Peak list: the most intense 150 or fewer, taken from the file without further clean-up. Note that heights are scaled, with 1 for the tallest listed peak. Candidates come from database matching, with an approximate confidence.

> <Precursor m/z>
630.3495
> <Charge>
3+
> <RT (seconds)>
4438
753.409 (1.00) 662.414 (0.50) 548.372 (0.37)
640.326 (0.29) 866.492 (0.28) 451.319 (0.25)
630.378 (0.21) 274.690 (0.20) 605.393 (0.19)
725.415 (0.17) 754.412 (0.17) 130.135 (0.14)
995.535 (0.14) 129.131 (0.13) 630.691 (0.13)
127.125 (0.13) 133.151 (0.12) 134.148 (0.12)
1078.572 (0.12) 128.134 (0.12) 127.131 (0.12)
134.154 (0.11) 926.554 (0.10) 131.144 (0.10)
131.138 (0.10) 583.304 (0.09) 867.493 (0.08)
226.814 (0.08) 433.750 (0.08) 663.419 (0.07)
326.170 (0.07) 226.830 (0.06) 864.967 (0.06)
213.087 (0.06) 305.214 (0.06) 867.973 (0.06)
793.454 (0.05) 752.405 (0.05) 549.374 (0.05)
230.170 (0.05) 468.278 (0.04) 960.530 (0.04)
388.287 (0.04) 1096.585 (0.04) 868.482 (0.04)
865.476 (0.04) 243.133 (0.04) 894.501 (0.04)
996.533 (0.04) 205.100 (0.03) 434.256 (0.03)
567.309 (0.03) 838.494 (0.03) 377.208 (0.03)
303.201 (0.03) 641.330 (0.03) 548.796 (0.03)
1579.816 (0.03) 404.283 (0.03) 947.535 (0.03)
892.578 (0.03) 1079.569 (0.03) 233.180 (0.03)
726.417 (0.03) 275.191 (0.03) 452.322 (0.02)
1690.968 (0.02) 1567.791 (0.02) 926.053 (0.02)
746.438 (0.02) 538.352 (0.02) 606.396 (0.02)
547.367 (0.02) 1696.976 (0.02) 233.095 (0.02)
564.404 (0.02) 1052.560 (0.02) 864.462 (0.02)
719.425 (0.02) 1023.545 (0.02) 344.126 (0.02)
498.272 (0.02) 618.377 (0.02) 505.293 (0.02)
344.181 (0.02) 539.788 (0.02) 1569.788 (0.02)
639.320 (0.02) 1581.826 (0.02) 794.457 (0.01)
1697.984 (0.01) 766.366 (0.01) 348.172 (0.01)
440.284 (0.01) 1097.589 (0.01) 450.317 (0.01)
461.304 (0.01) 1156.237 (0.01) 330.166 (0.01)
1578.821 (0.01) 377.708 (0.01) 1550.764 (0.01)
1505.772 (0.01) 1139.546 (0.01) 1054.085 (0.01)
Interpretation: (tmtpro)-YDGLIETMGGPK(tmtpro) (0.99)
PTMs: a TMTpro tag on the N-terminus and a TMTpro tag on K12
Monoisotopic mass: 1888.0261 Da
Bonds covered: 11 of 11
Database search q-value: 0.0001
Neutral mass: 1888.027 Da
Stretches of unproven order: none
Interpreted peaks:
mz,ion
451.32,y1
548.37,y2
274.69,y2(2+)
605.39,y3
303.20,y3(2+)
662.41,y4
793.45,y5
894.50,y6
1023.55,y7
468.28,b1
583.30,b2
640.33,b3
753.41,b4
866.49,b5
995.54,b6
1096.59,b7
1078.57,b7-H2O
440.28,a1
725.42,a4
838.49,a5
205.10,internal TM-CO
233.10,internal TM
243.13,internal IE
326.17,internal IET-H2O
344.18,internal IET
305.21,intact tag
127.13,tag reporter
127.13,tag reporter
128.13,tag reporter
129.13,tag reporter
130.14,tag reporter
131.14,tag reporter
131.14,tag reporter
133.15,tag reporter
134.15,tag reporter
134.15,tag reporter
275.19,y2(2+) M+1
452.32,y1 M+1
549.37,y2 M+1
606.40,y3 M+1
641.33,b3 M+1
663.42,y4 M+1
726.42,a4 M+1
754.41,b4 M+1
794.46,y5 M+1
867.49,b5 M+1
996.53,b6 M+1
1079.57,b7-H2O M+1
1097.59,b7 M+1

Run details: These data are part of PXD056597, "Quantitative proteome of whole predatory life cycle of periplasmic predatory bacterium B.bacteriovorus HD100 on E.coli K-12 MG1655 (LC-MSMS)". Organism of origin: Bdellovibrio bacteriovorus HD100. Sample conditions: strain: HD100 and K-12 MG1655; material: cell pellet; genotype: wild type; medium: Ca/HEPES buffer. Protease used: trypsin. Instrument of acquisition: Orbitrap Fusion Lumos.